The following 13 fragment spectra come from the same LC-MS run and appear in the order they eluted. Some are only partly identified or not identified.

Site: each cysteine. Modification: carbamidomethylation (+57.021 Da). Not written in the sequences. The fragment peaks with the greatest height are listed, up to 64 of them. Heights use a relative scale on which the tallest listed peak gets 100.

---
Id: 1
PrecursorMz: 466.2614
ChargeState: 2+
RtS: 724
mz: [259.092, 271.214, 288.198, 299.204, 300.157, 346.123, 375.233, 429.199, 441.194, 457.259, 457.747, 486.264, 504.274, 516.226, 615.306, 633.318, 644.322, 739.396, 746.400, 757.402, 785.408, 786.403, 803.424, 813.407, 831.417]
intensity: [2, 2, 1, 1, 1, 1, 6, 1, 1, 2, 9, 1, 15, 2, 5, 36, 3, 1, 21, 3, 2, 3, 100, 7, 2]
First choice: KGIEESLR
Assignment confidence: 0.99
Formula: C39H70N12O14; Bond coverage: 7 of 7; From protein: Hydroxyacyl-coenzyme A dehydrogenase, mitochondrial (HADH, Q16836); Order not shown by the fragments: none
Matched peaks:
803.424: y7
633.318: y5
746.400: y6
504.274: y4
457.747: prec-NH3 2+
375.233: y3
615.306: y5-H2O
644.322: b6
757.402: b7
786.403: y7-NH3
785.408: y7-H2O
259.092: int. EE
457.259: prec-H2O 2+
271.214: a3
299.204: b3
486.264: y4-H2O
288.198: y2
346.123: int. EES
739.396: b7-H2O
429.199: int. GIEE

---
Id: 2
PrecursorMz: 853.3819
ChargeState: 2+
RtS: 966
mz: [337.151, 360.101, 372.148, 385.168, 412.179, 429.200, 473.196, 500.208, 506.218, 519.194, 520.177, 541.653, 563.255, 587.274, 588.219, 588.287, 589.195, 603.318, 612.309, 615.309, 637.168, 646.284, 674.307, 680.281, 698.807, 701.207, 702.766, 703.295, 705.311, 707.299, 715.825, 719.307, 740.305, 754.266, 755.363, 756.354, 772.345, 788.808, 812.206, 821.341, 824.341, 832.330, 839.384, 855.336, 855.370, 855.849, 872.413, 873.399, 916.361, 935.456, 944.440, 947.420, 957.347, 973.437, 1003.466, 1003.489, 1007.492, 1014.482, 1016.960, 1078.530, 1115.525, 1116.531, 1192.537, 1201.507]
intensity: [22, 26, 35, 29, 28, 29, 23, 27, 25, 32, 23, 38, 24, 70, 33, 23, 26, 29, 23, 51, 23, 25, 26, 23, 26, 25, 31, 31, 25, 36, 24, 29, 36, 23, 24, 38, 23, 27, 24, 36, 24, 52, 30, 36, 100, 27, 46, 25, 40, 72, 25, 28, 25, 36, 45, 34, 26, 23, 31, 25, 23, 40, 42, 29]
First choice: GQGSVSASVTEGQQNEQ
Assignment confidence: 0.90
Formula: C66H108N22O31; Bond coverage: 6 of 16; From protein: Protein SEC13 homolog (SEC13, P55735); Order not shown by the fragments: G1-V5, S6-A7, V9-T10, Q13-Q17
Matched peaks:
587.274: b7
832.330: y7
1003.466: b11
916.361: y8-NH3
756.354: b9-NH3
372.148: y3-H2O
703.295: y6
429.200: b5
412.179: b5-NH3
500.208: y4-H2O
674.307: b8
646.284: y5
755.363: b9-H2O

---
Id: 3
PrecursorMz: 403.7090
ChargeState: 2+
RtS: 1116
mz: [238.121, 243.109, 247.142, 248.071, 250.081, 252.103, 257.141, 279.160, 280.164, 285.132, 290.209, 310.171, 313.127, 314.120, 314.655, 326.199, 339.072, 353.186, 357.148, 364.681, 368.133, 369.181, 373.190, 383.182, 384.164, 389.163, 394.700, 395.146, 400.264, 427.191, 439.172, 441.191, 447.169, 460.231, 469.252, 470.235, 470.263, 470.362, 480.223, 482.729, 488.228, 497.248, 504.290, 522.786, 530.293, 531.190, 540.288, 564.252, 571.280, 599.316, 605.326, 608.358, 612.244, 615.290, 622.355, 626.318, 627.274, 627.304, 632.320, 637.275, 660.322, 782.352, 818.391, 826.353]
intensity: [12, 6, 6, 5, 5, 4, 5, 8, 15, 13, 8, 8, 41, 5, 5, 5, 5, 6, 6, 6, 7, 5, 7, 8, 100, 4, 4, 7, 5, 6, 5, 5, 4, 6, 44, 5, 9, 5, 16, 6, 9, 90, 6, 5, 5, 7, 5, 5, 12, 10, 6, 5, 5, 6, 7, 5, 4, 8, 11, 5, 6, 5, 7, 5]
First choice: RPEGGYK
Assignment confidence: 0.50
Other possibilities: another sequence or form (0.50)
Matched peaks:
497.248: b5
469.252: a5
480.223: b5-NH3
310.171: y2
660.322: b6
394.700: prec-H2O 2+

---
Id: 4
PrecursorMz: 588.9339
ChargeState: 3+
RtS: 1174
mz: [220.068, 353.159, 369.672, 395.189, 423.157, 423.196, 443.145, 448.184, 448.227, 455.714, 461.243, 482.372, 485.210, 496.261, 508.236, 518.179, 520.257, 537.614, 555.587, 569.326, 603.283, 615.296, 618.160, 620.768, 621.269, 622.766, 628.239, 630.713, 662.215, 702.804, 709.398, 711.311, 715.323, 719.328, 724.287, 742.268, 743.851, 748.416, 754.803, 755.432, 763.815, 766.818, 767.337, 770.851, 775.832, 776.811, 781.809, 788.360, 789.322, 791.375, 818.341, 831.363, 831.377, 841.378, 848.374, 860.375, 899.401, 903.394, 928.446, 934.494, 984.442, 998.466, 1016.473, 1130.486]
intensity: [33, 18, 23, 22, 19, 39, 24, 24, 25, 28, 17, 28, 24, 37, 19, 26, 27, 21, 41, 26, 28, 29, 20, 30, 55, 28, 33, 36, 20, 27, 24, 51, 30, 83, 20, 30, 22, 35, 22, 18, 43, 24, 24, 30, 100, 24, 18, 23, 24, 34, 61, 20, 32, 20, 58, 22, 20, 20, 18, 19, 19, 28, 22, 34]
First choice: TLEYQDSHSQQWSR
Assignment confidence: 0.99
Formula: C75H109N23O27; Bond coverage: 7 of 13; From protein: Apoptosis facilitator Bcl-2-like protein 14 (BCL2L14, Q9BZR8); Order not shown by the fragments: T1-L2, Y4-Q5, S9-Q11, W12-R14
Matched peaks:
775.832: y12 2+
621.269: y10-NH3 2+
711.311: y11 2+
791.375: y6
1130.486: y9
620.768: y10-H2O 2+
455.714: y7-H2O 2+
702.804: y11-NH3 2+
448.227: y3
766.818: y12-H2O 2+
508.236: y8 2+
928.446: y7

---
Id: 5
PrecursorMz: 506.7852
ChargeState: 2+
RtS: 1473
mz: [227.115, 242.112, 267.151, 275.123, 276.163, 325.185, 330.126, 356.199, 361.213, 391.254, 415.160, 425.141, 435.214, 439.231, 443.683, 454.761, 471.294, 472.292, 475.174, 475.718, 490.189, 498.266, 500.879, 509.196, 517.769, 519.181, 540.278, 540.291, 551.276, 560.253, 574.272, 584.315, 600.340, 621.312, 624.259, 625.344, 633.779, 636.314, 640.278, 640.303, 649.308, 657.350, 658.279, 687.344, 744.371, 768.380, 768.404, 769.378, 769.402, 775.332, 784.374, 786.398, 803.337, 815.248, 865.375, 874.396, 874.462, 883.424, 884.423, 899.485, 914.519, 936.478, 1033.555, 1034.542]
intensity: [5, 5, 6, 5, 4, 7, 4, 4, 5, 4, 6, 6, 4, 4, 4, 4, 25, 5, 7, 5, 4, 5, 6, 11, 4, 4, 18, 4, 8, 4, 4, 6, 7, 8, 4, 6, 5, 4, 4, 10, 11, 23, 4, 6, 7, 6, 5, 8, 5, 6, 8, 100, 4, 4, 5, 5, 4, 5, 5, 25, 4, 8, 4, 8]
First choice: IIEGEPNLK
Assignment confidence: 0.99
Formula: C45H77N11O15; Bond coverage: 5 of 8; From protein: Polymeric immunoglobulin receptor (PIGR, P01833); Order not shown by the fragments: P6-K9
Matched peaks:
786.398: y7
471.294: y4
899.485: y8
657.350: y6
621.312: b6-H2O
769.378: y7-NH3
600.340: y5
768.380: y7-H2O
498.266: prec-NH3 2+

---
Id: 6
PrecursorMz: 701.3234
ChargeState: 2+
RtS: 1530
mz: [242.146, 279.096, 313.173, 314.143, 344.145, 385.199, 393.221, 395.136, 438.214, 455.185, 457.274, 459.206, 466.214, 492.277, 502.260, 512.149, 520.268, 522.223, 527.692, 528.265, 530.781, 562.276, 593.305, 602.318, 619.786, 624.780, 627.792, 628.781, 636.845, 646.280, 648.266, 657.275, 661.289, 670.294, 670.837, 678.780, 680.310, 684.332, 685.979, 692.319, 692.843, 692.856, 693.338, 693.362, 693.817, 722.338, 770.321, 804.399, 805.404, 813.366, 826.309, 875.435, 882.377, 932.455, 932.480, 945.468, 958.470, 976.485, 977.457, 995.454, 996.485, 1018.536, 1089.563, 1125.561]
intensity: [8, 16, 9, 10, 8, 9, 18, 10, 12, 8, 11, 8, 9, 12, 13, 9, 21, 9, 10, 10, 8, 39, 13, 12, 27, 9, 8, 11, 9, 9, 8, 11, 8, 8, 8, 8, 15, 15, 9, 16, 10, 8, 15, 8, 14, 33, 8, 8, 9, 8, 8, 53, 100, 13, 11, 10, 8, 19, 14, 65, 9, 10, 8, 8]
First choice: YDKICEEAFAR
Assignment confidence: 0.99
Formula: C61H92N16O20S; Bond coverage: 7 of 10; From protein: 2-oxoglutarate dehydrogenase complex component E1 (OGDH, Q02218); Order not shown by the fragments: E7-A8, F9-R11
Matched peaks:
882.377: y7
995.454: y8
562.276: y9 2+
722.338: y6
619.786: y10 2+
520.268: b4
393.221: y3
279.096: b2
692.319: prec-H2O 2+
680.310: b5
977.457: y8-H2O
593.305: y5
502.260: b4-H2O
492.277: a4

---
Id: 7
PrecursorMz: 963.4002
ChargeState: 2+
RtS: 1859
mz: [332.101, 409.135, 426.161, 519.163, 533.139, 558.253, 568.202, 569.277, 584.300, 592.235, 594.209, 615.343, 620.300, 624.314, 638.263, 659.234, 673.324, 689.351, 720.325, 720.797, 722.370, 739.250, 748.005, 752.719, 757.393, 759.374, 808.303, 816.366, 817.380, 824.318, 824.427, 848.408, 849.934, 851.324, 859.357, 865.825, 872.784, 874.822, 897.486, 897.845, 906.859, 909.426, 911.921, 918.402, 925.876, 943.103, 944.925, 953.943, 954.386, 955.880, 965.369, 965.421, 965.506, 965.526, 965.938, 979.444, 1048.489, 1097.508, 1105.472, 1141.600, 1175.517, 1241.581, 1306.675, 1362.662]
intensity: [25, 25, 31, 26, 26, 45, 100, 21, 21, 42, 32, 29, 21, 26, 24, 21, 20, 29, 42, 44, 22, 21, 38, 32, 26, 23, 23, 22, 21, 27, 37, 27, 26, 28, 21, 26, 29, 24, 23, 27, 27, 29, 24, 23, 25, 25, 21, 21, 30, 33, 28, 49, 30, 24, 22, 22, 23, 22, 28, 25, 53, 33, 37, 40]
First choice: [+42.0106]-ANCEFSPVSGDKPCCR
Assignment confidence: 0.90
Formula: C77H120N24O28S3; Bond coverage: 4 of 15; From protein: ADP-ribosyl cyclase/cyclic ADP-ribose hydrolase 1 (CD38, P28907); Order not shown by the fragments: N2-S6, P7-D11, P13-R16
Matched peaks:
1175.517: y10
592.235: y4
720.325: y5
954.386: prec-H2O 2+
906.859: y15 2+

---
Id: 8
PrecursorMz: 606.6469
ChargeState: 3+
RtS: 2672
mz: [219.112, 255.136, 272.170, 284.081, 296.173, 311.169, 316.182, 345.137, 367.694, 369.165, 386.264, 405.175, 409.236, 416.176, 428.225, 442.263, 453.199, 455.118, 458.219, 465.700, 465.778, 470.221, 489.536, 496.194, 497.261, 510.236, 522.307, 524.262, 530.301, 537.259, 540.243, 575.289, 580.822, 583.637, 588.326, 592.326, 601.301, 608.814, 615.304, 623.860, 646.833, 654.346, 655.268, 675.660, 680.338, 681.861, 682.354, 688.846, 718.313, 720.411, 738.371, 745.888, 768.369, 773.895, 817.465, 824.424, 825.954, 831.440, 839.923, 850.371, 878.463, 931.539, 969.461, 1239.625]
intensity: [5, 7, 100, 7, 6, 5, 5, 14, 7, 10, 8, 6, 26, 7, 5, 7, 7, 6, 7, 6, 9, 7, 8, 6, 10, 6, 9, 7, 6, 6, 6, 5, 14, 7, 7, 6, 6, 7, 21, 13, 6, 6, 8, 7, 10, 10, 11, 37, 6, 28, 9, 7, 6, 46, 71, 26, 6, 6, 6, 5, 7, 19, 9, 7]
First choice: AVSAIHSLLSSHDLDPR
Assignment confidence: 0.90
Formula: C78H128N24O26; Bond coverage: 5 of 16; From protein: Dedicator of cytokinesis protein 8 (DOCK8, Q8NF50); Order not shown by the fragments: A1-V2, S3-I5, S7-H12, D13-D15, P16-R17
Matched peaks:
272.170: y2
773.895: b15 2+
688.846: y12 2+
824.424: y15 2+
615.304: y5
680.338: y12-NH3 2+
1239.625: y11
442.263: b5
311.169: b4-H2O
Likely also present: AASDIAMTELPPTHPIR/3 at m/z 607.31, with b4 345.137, b5 458.219, y6 720.411, y7 817.465

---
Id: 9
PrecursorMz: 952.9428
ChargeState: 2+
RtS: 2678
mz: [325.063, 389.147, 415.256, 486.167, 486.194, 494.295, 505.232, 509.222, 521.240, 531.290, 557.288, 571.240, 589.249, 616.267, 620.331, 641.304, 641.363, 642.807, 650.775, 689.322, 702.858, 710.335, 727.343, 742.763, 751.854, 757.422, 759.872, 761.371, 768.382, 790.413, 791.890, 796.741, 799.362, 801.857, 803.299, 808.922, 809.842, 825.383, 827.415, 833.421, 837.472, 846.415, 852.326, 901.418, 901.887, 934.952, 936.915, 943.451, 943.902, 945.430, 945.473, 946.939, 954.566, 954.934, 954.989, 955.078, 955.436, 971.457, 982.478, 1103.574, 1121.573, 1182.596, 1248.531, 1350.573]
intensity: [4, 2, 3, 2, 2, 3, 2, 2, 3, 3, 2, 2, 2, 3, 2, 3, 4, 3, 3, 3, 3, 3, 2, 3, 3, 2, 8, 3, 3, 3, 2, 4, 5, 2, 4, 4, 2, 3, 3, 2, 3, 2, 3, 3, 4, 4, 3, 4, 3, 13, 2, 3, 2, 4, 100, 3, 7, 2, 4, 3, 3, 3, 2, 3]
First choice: CEVNGQNEHPVFAYLK
Assignment confidence: 0.90
Formula: C84H125N23O26S; Bond coverage: 4 of 15; From protein: Glutathione peroxidase 2 (GPX2, P18283); Order not shown by the fragments: C1-V3, N4-N7, E8-V11, A13-K16
Matched peaks:
641.363: y5
494.295: y4
1103.574: y9
389.147: b3
486.167: b4-NH3

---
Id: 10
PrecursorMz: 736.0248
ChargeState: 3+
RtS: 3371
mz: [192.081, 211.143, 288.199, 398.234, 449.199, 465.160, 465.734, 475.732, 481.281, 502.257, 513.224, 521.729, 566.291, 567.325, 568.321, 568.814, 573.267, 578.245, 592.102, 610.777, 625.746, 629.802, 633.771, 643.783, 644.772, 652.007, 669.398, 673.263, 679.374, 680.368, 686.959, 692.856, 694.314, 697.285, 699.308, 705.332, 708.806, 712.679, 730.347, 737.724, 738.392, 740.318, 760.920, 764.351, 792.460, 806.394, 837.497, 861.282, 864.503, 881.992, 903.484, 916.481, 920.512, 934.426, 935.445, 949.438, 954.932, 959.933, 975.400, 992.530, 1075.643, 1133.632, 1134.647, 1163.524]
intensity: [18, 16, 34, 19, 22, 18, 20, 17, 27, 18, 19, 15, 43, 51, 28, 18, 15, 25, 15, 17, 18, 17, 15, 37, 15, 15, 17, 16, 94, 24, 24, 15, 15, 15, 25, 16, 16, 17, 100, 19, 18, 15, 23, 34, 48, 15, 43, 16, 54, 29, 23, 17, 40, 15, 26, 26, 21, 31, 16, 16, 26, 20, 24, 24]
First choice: AHDQKVEGCFNQLLYDIR
Assignment confidence: 0.90
Formula: C96H148N28O30S; Bond coverage: 6 of 17; From protein: Tetraspanin-1 (TSPAN1, O60635); Order not shown by the fragments: A1-C9, F10-N11, Y15-D16, I17-R18
Matched peaks:
730.347: prec-NH3 3+
679.374: y5
792.460: y6
566.291: y4
920.512: y7
643.783: b11 2+
288.199: y2
764.351: b13 2+
959.933: b16 2+
699.308: b12-NH3 2+
578.245: b10-NH3 2+
903.484: y7-NH3
513.224: b9 2+

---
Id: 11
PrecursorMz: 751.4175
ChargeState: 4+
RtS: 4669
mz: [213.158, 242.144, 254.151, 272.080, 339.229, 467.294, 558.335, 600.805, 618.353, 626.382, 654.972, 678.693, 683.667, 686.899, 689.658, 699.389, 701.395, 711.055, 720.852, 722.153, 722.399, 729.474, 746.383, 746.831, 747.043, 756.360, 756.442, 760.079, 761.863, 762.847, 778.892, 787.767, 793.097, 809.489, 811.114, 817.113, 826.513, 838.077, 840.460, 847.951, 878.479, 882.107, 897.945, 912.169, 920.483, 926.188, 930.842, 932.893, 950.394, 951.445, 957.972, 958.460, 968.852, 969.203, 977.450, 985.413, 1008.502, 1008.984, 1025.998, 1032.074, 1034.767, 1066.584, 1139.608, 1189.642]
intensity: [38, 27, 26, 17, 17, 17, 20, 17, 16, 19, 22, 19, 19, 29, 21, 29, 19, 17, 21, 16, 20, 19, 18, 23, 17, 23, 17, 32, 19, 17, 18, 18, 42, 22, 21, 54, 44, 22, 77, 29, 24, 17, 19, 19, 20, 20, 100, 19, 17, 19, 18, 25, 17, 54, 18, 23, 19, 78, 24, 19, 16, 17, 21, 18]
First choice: VLGTLAAVFVSHLHADHHTGLPSILLQR
Assignment confidence: 0.90
Formula: C137H220N40O36; Bond coverage: 9 of 27; From protein: Zinc phosphodiesterase ELAC protein 2 (ELAC2, Q9BQ52); Order not shown by the fragments: V1-L2, G3-L5, V10-L13, H14-L21, I24-R28
Matched peaks:
930.842: y26 3+
840.460: y23 3+
826.513: y7
793.097: y21 3+
213.158: b2
760.079: y20 3+
847.951: y15 2+
809.489: y7-NH3
1139.608: y20 2+
729.474: y6
626.382: b7
787.767: b23 3+
711.055: y19 3+

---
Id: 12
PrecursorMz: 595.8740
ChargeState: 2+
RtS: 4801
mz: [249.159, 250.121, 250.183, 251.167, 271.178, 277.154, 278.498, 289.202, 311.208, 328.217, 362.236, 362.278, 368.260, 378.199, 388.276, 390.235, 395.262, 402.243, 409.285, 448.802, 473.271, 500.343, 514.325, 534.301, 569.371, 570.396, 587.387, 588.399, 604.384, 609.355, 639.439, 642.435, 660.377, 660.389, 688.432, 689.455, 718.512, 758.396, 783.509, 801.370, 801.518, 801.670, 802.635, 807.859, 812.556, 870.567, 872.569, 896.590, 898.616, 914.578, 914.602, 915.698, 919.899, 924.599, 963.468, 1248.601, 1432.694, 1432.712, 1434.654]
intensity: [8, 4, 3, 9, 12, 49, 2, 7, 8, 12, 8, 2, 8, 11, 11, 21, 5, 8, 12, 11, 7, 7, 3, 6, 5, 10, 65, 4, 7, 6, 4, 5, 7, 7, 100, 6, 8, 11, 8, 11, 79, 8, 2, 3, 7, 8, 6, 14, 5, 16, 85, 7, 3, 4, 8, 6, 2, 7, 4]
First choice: YLLLTSIVLR
Assignment confidence: 0.90
Formula: C57H99N13O14; Bond coverage: 4 of 9; From protein: Transmembrane protein 168 (TMEM168, Q9H0V1); Order not shown by the fragments: Y1-L2, S6-R10
Matched peaks:
688.432: y6
914.602: y8
801.518: y7
587.387: y5
277.154: b2
390.235: b3
896.590: y8-H2O
271.178: y2-NH3
448.802: y8-H2O 2+
783.509: y7-H2O
249.159: a2
569.371: y5-H2O

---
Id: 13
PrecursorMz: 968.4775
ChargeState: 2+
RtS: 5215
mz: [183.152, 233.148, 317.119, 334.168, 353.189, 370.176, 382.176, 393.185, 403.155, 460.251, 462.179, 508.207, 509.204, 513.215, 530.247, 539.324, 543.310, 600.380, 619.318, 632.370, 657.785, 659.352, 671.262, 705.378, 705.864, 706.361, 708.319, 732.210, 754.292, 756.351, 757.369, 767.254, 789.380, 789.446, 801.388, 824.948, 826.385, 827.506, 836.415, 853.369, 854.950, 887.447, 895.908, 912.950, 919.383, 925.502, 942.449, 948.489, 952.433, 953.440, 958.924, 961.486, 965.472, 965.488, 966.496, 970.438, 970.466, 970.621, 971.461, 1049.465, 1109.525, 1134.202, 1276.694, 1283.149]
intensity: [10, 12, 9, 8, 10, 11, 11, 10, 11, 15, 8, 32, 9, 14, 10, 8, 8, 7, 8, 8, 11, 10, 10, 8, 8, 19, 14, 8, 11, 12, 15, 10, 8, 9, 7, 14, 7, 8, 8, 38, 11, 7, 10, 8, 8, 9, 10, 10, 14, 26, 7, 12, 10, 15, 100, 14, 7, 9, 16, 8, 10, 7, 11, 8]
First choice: YAFFMPTLPSLVSFCR
Assignment confidence: 0.60
Other possibilities: another sequence or form (0.40)
Matched peaks:
953.440: b8-H2O
971.461: b8
965.488: y8
1276.694: y11
382.176: b3

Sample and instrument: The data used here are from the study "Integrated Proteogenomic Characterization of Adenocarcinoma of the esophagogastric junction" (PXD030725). organism=Homo sapiens. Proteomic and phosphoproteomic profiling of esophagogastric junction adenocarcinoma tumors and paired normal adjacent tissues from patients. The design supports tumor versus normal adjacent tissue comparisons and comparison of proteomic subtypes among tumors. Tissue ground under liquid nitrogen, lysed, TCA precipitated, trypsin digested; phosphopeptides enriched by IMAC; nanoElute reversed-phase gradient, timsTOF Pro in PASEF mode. Sample conditions: material: esophagogastric junction tissue. The digestion used trypsin.